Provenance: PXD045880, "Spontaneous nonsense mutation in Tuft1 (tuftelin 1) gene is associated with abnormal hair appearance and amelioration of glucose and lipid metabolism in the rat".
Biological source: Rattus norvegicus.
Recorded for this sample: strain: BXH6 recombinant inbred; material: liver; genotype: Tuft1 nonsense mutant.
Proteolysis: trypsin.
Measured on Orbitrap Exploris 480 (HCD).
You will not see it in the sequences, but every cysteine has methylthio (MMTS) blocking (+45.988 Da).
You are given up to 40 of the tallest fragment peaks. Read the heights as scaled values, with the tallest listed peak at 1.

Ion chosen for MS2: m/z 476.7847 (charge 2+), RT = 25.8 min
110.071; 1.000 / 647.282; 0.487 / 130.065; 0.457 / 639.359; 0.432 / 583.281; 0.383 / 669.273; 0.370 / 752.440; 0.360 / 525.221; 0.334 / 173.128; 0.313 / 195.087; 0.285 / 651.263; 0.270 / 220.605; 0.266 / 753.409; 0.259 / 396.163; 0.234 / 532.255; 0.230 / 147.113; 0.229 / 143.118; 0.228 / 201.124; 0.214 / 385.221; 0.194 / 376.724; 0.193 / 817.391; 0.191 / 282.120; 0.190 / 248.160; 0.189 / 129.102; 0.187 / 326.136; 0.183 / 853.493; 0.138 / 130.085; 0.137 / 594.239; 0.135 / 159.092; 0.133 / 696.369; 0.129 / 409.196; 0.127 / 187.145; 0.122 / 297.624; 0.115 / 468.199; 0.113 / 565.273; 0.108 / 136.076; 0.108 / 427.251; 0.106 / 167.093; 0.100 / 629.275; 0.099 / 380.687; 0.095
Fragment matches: y1 +K at 147.113, y6 at 639.359, y7 +L at 752.440, y7++ at 376.724, y8 +T at 853.493, y8++ at 427.251, b2 +VT at 201.124, y1-H2O at 129.102, y1-NH3 at 130.085, a2 at 173.128, H immonium at 110.071
Hits:
* VTLGAHNIK	0.99
Calculated mass: 951.5502 Da; Share of listed intensity explained: 35%; Bond coverage: 4 of 8; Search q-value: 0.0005